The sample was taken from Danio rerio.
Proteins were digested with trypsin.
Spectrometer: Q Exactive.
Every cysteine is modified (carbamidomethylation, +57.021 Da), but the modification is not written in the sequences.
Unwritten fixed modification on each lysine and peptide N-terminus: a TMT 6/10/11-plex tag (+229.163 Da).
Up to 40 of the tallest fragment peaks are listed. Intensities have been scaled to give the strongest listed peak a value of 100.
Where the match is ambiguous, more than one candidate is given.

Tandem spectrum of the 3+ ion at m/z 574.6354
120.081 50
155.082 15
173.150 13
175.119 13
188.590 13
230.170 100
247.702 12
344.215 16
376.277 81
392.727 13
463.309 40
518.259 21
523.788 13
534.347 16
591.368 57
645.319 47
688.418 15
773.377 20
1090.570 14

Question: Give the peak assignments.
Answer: 230.170 is cleaved tag; 376.277 is y(1); 591.368 is y(4); 120.081 is imm(F); 645.319 is b(3); 463.309 is y(2); 773.377 is b(5); 534.347 is y(3); 344.215 is b(1); 155.082 is int GP; 688.418 is y(5); 392.727 is y(7)-H2O++

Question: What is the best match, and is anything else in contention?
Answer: NWDAGFGGPGASK [99%]

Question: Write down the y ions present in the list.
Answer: y1, y2, y3, y4 and y5.